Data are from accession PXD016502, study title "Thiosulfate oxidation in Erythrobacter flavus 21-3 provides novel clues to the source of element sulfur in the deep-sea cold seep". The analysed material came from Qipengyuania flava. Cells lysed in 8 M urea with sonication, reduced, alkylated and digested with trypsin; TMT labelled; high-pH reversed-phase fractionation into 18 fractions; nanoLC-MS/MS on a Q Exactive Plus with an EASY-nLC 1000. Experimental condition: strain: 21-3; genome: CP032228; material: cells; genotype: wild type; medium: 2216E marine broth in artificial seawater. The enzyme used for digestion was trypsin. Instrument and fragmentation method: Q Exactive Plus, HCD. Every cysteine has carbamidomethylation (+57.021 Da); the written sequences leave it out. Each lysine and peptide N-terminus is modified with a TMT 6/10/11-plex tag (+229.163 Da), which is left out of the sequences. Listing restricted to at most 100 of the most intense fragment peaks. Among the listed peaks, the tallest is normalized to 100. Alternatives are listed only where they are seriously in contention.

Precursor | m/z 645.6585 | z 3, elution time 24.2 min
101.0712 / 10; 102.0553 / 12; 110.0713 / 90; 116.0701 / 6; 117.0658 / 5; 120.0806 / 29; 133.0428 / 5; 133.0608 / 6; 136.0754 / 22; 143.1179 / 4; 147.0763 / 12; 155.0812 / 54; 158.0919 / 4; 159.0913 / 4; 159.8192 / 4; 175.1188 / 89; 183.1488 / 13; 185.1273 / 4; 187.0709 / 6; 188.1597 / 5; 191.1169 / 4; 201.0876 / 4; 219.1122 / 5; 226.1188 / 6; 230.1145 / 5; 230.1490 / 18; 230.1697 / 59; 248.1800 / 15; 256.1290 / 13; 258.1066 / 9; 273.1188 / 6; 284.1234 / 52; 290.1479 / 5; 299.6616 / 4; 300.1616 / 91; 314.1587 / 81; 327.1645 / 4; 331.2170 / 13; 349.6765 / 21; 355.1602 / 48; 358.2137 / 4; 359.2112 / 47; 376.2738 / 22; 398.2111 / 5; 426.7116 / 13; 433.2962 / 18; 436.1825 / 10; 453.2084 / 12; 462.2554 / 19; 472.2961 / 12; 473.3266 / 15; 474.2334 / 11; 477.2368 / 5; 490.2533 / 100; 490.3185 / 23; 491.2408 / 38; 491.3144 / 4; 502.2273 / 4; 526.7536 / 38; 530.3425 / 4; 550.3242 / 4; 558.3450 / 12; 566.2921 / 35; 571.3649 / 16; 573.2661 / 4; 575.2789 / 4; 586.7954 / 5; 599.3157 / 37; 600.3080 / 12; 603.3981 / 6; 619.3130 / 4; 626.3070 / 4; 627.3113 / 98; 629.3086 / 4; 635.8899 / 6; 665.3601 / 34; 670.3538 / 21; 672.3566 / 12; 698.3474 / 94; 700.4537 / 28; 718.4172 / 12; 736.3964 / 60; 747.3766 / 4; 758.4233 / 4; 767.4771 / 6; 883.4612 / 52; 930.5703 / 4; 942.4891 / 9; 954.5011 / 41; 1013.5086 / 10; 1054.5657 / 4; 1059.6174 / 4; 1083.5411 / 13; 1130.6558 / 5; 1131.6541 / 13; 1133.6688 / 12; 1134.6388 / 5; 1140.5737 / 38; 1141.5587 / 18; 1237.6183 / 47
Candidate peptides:
  EMHAPGEAFAVLYDR (confidence 99%)
Molecular formula: C84[13C]4H132N21[15N]O25S
Monoisotopic mass: 1933.9559 Da
Precursor mass error: -1.2 ppm
Intensity explained: 72%
Bonds covered: 14 of 14
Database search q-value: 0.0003
Order not fixed by the main ion series: none
Labelled peaks:
175.1188,y1
290.1479,y2
453.2084,y3
566.2921,y4
665.3601,y5
736.3964,y6
883.4612,y7
954.5011,y8
1083.5411,y9
1140.5737,y10
1237.6183,y11
619.3130,y11++
359.2112,b1
490.2533,b2
627.3113,b3
314.1587,b3++
698.3474,b4
349.6765,b4++
426.7116,b6++
491.2408,b7++
526.7536,b8++
158.0919,y1-NH3
273.1188,y2-NH3
436.1825,y3-NH3
331.2170,a1
462.2554,a2
599.3157,a3
670.3538,a4
155.0812,int(PG)
187.0709,int(GE)
191.1169,int(AF-CO)
201.0876,int(EA)
219.1122,int(AF)
226.1188,int(APG)
258.1066,int(GEA)
284.1234,int(PGE)
355.1602,int(APGE)
502.2273,int(PGEAF)
573.2661,int(PGEAFA)
102.0553,E immonium
110.0713,H immonium
120.0806,F immonium
136.0754,Y immonium
230.1697,cleaved tag